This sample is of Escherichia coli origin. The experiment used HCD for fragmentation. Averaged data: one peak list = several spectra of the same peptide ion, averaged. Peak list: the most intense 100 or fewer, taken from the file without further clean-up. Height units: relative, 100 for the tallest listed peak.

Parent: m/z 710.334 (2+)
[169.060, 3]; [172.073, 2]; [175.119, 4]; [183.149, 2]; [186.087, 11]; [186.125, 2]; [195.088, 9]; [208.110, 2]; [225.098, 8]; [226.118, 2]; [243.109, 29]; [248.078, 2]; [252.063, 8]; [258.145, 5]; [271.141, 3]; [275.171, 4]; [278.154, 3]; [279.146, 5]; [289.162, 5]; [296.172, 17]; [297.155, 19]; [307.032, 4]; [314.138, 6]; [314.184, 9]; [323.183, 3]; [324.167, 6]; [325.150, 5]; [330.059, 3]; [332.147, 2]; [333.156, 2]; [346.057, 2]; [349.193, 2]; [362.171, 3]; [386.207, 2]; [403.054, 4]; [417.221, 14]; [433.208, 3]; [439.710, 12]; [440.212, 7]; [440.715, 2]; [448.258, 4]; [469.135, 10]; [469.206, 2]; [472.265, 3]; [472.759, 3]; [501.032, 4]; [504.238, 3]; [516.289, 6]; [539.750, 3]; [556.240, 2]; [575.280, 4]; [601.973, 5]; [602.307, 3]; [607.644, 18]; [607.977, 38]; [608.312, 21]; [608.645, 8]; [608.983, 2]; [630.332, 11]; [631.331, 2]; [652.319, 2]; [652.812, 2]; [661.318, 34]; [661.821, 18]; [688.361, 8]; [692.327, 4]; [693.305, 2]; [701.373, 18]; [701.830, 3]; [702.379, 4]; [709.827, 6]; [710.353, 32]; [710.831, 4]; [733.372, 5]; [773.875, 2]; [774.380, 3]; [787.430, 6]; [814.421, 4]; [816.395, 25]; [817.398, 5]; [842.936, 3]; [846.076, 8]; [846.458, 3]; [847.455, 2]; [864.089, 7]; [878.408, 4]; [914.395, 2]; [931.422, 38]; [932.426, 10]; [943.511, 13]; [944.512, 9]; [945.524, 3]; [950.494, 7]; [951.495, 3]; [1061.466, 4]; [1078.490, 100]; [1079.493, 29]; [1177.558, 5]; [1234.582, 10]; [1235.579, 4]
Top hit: ANGVFDDANVQNR 0.99
Mods: none | Formula: C58H90N20O22 | Theoretical neutral mass: 1418.6539 Da | Share of listed intensity explained: 44% | From protein: Metal-binding protein ZinT (zinT, P76344) | Protein's organism: Escherichia coli
Assigned peaks:
mz,ion
169.060,b2-NH3
172.073,internal NG
175.119,y1
186.087,b2
225.098,b3-H2O
243.109,b3
271.141,internal NGV
289.162,y2
324.167,b4-H2O
325.150,b4-NH3
362.171,internal VFD
417.221,y3
516.289,y4
539.750,y9(2+)
630.332,y5
631.331,y5 M+1
701.373,y6
702.379,y6 M+1
816.395,y7
817.398,y7 M+1
914.395,y8-NH3
931.422,y8
932.426,y8 M+1
1061.466,y9-NH3
1078.490,y9
1079.493,y9 M+1
1177.558,y10
1234.582,y11
1235.579,y11 M+1